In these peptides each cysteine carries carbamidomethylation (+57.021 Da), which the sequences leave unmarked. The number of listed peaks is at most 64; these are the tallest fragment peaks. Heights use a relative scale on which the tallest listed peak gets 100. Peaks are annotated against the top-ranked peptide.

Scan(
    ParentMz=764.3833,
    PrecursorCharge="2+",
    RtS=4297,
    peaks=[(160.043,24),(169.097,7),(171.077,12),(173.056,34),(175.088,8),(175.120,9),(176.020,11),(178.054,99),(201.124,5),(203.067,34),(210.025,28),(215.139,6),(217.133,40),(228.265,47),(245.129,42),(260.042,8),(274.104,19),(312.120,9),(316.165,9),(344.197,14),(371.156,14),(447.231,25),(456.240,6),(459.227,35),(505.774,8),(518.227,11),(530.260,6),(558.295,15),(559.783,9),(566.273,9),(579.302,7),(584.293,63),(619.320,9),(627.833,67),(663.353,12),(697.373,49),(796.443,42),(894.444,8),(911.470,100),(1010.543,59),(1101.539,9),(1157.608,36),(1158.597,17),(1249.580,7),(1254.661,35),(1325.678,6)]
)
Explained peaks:
- 911.470: y8
- 627.833: y11++
- 584.293: y5
- 1010.543: y9
- 697.373: y6
- 796.443: y7
- 245.129: internal PF
- 217.133: internal PF-CO
- 1157.608: y10
- 459.227: internal PFVD
- 1254.661: y11
- 203.067: b2
- 447.231: y4
- 274.104: b3
- 558.295: internal PFVDV
- 371.156: b4
- 344.197: internal PFV
- 663.353: y12++
- 518.227: b5
- 316.165: internal APF
- 619.320: y11-NH3++
- 175.120: y1
- 894.444: y8-NH3
- 505.774: y9++
- 169.097: internal AP
- 579.302: y10++
- 456.240: y8++
Proposed peptides:
1. SDAPFVDVIHTNGR (99%)
Chemical formula: C66H102N20O22
Precursor mass error: +2.8 ppm
Cleavages seen: 10 of 13
Order not fixed by the main ion series: S1-D2, T11-G13

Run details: Sample source (organism): Temnothorax nylanderi. Proteins were digested with trypsin. Instrument = Q Exactive HF; fragmentation = HCD.